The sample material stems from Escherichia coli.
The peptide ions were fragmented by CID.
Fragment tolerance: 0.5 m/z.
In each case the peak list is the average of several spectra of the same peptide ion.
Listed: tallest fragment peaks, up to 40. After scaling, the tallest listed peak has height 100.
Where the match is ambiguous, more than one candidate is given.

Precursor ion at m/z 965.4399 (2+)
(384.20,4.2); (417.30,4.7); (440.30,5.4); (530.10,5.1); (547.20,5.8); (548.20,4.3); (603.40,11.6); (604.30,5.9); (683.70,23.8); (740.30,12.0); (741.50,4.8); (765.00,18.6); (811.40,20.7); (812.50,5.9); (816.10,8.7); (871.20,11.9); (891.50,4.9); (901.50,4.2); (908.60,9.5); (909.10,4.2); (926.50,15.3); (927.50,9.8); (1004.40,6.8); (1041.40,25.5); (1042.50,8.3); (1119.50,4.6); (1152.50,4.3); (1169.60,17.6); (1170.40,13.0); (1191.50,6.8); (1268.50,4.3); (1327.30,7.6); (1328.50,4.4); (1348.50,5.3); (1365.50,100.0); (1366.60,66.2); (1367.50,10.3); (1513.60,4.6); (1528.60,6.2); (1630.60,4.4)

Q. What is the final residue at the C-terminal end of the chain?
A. Arginine, symbol R.

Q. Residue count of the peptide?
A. Residue count: 16.

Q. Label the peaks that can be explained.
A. 417.30 -> y3 +LER, 603.40 -> y4 +W, 740.30 -> y5 +H, 811.40 -> y6 +A, 926.50 -> y7 +D, 1041.40 -> y8 +D, 1169.60 -> y9 +Q, 1268.50 -> y10 +V, 1365.50 -> y11 +P, 683.70 -> y11 2+, 1528.60 -> y12 +Y, 765.00 -> y12 2+, 908.60 -> y15 2+ +GET, 1004.40 -> b9, 1119.50 -> b10 +D, 1327.30 -> b12 +AH, 1513.60 -> b13 +W, 1152.50 -> y9-NH3, 1348.50 -> y11-NH3, 384.20 -> b4-H2O, 547.20 -> b5-H2O, 871.20 -> b8-H2O or y14-H2O 2+, 604.30 -> y4 13C, 812.50 -> y6 13C, 927.50 -> y7 13C, 1042.50 -> y8 13C, 1170.40 -> y9 13C, 1328.50 -> b12 13C, 1366.60 -> y11 13C

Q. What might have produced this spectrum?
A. NGETYPVQDDAHWLER
Conf.: 99%

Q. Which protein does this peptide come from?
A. Altronate oxidoreductase (uxaB, P0A6L7), residues 405 to 420.

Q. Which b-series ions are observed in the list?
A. b9, b10, b12 and b13.

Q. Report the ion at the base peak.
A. The ion at m/z 1365.50 is y11, corresponding to the last 11 residues (PVQDDAHWLER), charge 1+.

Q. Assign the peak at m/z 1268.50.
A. That's y10 at m/z 1268.50, in other words the last 10 residues (VQDDAHWLER), charge 1+.